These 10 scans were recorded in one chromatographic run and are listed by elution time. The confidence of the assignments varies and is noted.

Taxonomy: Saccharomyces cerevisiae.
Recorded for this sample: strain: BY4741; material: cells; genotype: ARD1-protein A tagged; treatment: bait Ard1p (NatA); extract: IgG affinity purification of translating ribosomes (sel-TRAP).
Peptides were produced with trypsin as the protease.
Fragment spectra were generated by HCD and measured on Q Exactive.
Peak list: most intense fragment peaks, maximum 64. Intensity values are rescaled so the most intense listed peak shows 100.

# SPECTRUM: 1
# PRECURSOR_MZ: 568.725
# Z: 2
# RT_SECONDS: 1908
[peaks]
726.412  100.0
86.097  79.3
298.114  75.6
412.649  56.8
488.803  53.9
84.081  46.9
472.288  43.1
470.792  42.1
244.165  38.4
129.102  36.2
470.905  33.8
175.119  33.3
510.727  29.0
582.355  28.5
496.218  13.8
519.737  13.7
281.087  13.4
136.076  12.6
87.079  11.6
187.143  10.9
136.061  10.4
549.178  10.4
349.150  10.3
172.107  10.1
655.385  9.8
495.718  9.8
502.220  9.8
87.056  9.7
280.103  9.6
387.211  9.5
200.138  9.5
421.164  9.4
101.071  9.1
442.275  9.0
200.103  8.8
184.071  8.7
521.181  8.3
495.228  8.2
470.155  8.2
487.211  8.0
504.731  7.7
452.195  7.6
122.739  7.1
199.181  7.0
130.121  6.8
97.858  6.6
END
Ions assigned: -
Candidate sequences: unassigned

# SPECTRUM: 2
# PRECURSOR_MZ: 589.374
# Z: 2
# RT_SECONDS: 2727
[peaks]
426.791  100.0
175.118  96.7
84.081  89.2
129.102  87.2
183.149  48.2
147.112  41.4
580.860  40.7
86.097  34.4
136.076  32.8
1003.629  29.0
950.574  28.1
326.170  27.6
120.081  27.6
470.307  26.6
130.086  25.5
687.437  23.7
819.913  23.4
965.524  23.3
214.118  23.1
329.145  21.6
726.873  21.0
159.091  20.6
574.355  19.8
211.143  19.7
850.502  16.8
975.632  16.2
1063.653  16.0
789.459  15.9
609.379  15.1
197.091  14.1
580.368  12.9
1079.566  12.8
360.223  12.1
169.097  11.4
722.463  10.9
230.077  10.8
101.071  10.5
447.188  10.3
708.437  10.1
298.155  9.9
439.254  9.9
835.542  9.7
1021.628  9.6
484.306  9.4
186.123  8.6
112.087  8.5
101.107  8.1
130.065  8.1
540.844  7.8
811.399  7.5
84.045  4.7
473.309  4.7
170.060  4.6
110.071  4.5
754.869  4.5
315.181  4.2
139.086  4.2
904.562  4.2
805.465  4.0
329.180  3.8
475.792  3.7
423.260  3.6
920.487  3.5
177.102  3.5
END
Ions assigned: -
Candidate sequences: unknown
Part of the spectrum fits: VNDYLTINVK, 2+, precursor 589.82. Ions: 147.112 -> y1+; 214.118 -> b2+; 329.145 -> b3+; 360.223 -> y3+; 473.309 -> y4+; 574.355 -> y5+; 687.437 -> y6+; 850.502 -> y7+; 965.524 -> y8+; 1079.566 -> y9+

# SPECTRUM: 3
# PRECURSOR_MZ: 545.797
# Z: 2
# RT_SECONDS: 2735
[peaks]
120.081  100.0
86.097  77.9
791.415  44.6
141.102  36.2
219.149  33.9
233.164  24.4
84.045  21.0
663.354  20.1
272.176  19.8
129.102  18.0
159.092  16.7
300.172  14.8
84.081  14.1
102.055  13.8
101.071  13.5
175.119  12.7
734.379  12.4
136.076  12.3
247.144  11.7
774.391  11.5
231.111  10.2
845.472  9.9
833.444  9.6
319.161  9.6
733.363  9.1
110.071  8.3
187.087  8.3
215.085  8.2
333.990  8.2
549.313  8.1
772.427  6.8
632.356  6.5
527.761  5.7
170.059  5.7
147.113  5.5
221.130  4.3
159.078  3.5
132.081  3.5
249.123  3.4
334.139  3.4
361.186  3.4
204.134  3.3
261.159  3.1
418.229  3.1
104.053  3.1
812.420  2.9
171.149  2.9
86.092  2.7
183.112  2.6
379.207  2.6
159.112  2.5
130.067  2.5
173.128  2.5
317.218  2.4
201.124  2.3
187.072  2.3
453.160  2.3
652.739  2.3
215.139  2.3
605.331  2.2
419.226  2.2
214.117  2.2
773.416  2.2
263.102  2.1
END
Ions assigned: 84.045 -> imm Q-NH3; 86.097 -> imm L/I; 101.071 -> imm Q; 120.081 -> imm F; 159.092 -> imm W; 175.119 -> y1+; 272.176 -> a2+; 300.172 -> b2+; 549.313 -> y4+; 663.354 -> y5+; 774.391 -> y6-NH3+; 791.415 -> y6+
Candidate sequences:
  LWQNFQVR | weak, 45%
  something else | weak, 55%

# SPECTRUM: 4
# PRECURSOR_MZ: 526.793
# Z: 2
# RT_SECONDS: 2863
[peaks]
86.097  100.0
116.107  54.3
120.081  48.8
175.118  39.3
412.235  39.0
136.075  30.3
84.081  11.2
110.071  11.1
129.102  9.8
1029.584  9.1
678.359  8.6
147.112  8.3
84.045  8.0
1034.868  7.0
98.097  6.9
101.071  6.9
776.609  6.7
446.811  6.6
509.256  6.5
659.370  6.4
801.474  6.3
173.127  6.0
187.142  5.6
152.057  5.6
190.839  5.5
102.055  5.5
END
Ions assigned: -
Candidate sequences: unknown

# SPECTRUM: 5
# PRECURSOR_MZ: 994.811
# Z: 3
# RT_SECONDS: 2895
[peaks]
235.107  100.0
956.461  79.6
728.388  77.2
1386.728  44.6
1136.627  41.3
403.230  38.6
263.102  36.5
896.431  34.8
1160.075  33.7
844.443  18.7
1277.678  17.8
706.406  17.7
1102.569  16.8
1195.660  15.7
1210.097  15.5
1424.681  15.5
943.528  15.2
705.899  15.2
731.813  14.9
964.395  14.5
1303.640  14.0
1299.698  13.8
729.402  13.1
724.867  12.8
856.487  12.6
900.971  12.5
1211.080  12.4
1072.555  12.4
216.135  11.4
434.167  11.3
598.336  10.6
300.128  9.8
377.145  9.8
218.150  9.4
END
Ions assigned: -
Candidate sequences: unidentified

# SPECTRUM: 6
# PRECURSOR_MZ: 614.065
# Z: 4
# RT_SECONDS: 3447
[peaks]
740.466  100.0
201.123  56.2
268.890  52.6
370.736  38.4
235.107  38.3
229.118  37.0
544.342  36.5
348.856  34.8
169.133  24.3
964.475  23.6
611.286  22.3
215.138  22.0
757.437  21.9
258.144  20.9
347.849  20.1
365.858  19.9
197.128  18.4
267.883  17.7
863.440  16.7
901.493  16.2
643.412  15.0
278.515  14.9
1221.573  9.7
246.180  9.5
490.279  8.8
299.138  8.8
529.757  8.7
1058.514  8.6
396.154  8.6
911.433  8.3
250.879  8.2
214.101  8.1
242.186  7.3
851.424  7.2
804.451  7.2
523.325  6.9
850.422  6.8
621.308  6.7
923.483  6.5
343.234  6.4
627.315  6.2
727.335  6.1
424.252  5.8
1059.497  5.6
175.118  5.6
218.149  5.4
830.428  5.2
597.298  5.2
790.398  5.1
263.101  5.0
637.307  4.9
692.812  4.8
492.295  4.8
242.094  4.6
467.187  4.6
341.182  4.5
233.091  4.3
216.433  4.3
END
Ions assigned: 201.123 -> y2-NH3+; 218.149 -> y2+; 370.736 -> y8++; 424.252 -> internal PVGGL; 523.325 -> internal PVGGLV; 529.757 -> b9++; 544.342 -> y6+; 611.286 -> b10++; 627.315 -> b5+; 637.307 -> b16+++; 643.412 -> y7+; 692.812 -> b11++; 727.335 -> b12-H2O++; 740.466 -> y8+; 790.398 -> y15-H2O++; 863.440 -> y16++; 1058.514 -> b9+; 1221.573 -> b10+
Candidate sequences:
  KDVHFTQMAYYSEIPVGGLVAK | strong, 90%
PTMs: none
From protein: N-alpha-acetyltransferase NAT5 (NAT5, Q08689)

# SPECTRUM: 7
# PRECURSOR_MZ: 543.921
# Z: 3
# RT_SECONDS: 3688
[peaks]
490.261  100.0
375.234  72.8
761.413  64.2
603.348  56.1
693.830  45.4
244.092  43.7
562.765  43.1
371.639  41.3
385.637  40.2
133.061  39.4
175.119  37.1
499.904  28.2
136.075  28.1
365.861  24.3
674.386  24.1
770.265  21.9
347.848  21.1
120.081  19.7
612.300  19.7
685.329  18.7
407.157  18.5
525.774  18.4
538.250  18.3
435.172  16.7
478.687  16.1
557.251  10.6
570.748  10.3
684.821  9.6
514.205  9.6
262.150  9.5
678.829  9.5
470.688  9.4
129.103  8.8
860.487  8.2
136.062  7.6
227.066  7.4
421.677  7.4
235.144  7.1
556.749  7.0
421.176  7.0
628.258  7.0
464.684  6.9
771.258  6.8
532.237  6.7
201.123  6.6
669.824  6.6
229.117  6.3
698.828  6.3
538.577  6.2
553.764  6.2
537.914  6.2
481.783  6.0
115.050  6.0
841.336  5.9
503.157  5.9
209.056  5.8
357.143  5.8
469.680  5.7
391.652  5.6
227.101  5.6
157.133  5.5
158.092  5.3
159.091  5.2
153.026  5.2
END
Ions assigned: -
Candidate sequences: unassigned

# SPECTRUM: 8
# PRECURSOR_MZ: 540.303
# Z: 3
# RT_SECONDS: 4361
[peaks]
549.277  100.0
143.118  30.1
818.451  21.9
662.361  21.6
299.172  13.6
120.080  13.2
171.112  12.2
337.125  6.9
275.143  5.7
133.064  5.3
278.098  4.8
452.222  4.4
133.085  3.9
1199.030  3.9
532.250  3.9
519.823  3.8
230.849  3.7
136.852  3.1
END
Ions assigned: 120.080 -> imm F; 143.118 -> a2+; 171.112 -> b2+; 275.143 -> y4++; 299.172 -> b3+; 452.222 -> y3+; 532.250 -> y4-NH3+; 549.277 -> y4+; 662.361 -> y5+; 818.451 -> y7+
Candidate sequences:
  GIQIEFLGVLPNYR | strong, 90%
PTMs: none
From protein: N-alpha-acetyltransferase NAT5 (NAT5, Q08689)

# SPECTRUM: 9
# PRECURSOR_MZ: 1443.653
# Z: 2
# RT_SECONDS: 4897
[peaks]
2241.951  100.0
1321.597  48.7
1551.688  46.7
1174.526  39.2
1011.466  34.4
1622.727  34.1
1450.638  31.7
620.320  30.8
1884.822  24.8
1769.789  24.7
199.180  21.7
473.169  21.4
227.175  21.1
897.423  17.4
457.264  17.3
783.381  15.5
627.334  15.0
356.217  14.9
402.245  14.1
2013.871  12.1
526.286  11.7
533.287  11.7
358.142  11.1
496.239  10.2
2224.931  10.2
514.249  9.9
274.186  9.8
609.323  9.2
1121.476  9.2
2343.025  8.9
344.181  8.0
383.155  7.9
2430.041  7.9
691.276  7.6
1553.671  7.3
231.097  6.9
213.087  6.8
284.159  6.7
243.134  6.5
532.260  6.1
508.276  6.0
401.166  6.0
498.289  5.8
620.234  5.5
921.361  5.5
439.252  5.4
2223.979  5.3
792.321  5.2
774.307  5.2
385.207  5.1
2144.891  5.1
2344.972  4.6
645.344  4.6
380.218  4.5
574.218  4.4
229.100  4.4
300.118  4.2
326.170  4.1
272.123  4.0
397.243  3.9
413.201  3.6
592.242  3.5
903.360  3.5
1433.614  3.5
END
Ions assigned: 199.180 -> a2+; 213.087 -> internal ET-H2O; 227.175 -> b2+; 229.100 -> internal PM; 231.097 -> internal ET; 243.134 -> internal IE; 274.186 -> y2+; 326.170 -> internal IET-H2O; 344.181 -> internal IET; 356.217 -> b3+; 358.142 -> internal PME; 402.245 -> y3+; 439.252 -> b4-H2O+; 457.264 -> b4+; 473.169 -> internal PMED; 526.286 -> b5-H2O+; 533.287 -> y4+; 620.234 -> internal PMEDF; 620.320 -> y5+; 627.334 -> b6-H2O+; 645.344 -> b6+; 691.276 -> internal PMEDFA; 783.381 -> y6+; 897.423 -> y7+; 1011.466 -> y8+; 1121.476 -> y18++; 1174.526 -> y9+; 1321.597 -> y10+; 1433.614 -> y11-NH3+; 1450.638 -> y11+; 1551.688 -> y12+; 1622.727 -> y13+; 1769.789 -> y14+; 1884.822 -> y15+; 2013.871 -> y16+; 2144.891 -> y17+; 2224.931 -> y18-NH3+; 2241.951 -> y18+; 2430.041 -> y20+
Candidate sequences:
  LIETSTPMEDFATEFYNNYSMQVR | very strong, 99%
PTMs: none
From protein: N-terminal acetyltransferase A complex subunit NAT1 (NAT1, P12945)

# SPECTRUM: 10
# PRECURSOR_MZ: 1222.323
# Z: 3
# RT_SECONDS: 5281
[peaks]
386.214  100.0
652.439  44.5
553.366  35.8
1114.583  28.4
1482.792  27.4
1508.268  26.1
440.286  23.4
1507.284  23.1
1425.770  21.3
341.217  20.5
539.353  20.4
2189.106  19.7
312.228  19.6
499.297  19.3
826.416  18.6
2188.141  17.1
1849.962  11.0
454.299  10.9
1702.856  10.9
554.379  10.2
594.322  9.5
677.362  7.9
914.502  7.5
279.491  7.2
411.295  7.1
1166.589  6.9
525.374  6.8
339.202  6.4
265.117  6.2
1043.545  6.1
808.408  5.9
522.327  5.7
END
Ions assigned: 312.228 -> internal VVL; 339.202 -> internal PIQ; 341.217 -> b3+; 386.214 -> y3+; 411.295 -> internal VVLV; 440.286 -> b4+; 499.297 -> y4+; 525.374 -> a5+; 553.366 -> b5+; 594.322 -> internal PPSLQA; 652.439 -> b6+; 914.502 -> y8+; 1043.545 -> y9+; 1114.583 -> y10+; 1425.770 -> y13+; 1482.792 -> y14+; 1507.284 -> y28++; 1702.856 -> y16+; 1849.962 -> y17+; 2188.141 -> y20+
Candidate sequences:
  LQVVLVPPSLQATMPIQFGYGPTIAESSQLLPNR | strong, 90%
PTMs: none
From protein: Nucleolar protein NET1 (NET1, P47035)